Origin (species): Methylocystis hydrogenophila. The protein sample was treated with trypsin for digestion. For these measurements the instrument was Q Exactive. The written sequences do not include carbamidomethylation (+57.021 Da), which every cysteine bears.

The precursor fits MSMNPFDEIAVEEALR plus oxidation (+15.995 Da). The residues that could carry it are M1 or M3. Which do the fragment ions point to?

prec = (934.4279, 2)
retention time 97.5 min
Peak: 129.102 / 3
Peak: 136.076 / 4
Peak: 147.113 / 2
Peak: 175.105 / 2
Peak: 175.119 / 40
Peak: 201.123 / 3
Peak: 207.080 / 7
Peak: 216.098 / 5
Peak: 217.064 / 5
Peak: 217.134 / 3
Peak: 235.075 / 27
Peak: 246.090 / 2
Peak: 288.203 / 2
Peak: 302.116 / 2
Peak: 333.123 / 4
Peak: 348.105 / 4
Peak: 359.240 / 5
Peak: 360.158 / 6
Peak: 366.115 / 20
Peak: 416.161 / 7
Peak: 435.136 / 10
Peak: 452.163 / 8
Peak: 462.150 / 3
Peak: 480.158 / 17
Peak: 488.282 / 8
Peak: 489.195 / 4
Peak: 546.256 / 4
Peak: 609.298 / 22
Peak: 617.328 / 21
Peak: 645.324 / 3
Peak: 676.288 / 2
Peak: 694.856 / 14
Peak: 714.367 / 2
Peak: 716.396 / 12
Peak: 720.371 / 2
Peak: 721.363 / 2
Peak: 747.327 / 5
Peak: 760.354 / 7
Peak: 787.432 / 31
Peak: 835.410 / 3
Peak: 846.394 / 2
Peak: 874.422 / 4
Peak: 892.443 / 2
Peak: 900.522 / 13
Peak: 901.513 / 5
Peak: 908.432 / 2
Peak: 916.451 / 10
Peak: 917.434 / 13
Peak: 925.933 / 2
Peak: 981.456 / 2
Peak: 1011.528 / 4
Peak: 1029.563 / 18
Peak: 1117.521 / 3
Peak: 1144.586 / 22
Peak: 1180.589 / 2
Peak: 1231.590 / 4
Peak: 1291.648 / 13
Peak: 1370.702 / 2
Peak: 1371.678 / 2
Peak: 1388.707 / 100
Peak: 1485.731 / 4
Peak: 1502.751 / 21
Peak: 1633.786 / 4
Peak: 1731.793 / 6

M1 bears the modification, and the peptide is M(ox)SMNPFDEIAVEEALR. The signal assigned to b2 at 235.075 and y14 at 1633.786 is compatible with M1 and not with M3.

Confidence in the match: 99%
Annotation:
- y12, 1388.707
- y1, 175.119
- y7, 787.432
- b2, 235.075
- y10, 1144.586
- y5, 617.328
- y13, 1502.751
- b3, 366.115
- y9, 1029.563
- b4, 480.158
- y12^2, 694.856
- y8, 900.522
- y11, 1291.648
- y6, 716.396
- y4, 488.282
- a4, 452.163
- b4-CH4SO, 416.161
- a2, 207.080
- int PFD, 360.158
- y3, 359.240
- b2-H2O, 217.064
- b3-H2O, 348.105
- y14, 1633.786
- int PFDE, 489.195
- y13-NH3, 1485.731
- int SMN, 333.123
- b4-H2O, 462.150
- b3-CH4SO, 302.116
- y12-NH3, 1371.678
- int MN, 246.090
- y2, 288.203
- y12-H2O, 1370.702